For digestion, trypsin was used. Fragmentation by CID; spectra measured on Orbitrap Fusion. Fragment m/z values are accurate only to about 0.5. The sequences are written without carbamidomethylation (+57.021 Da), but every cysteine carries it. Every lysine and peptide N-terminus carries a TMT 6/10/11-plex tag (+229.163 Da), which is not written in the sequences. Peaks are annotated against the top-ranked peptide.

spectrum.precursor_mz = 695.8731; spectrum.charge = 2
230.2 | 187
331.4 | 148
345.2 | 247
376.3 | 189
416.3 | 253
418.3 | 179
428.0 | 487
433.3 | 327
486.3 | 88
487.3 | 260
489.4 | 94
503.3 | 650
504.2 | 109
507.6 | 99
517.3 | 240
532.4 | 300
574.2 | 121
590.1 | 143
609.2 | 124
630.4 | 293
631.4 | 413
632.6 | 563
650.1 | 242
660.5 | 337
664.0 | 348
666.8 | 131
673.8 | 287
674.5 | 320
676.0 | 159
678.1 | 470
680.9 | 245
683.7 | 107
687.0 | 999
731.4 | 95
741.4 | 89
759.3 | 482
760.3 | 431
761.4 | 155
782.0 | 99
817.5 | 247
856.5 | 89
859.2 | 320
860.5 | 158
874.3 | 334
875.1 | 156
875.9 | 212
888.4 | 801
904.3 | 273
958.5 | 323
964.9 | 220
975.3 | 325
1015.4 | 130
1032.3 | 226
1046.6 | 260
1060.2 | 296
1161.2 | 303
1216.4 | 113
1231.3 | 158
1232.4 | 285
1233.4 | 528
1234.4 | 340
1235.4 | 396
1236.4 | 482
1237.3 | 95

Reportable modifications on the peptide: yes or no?
No, none.

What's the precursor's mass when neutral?
1389.732 Da = 2 × (m/z − 1.00728).

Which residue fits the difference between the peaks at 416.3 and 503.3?
gap=87.0; residue=serine (S); residue mass=87.0

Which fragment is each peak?
b1 = 331.4, y4 = 416.3, b2 = 418.3, y9++ = 487.3, a3 = 489.4, y5 = 503.3, y5 13C = 504.2, b3 = 517.3, b4 = 630.4, precursor-H2O++ = 687.0, b5-H2O = 741.4, b5 = 759.3, y8 = 874.3, y8 13C = 875.1, b6 = 888.4, b7 = 975.3, y10 = 1060.2, b10 = 1216.4

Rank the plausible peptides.
TSVLEESGPSR - secure, 99%

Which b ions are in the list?
b1, b2, b3, b4, b5, b6, b7 and b10.

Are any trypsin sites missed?
None were missed.

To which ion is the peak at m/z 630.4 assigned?
That peak, m/z 630.4, is b4: the first 4 residues (TSVL), charge 1+.

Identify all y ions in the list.
y4, y5, y8, y9 and y10.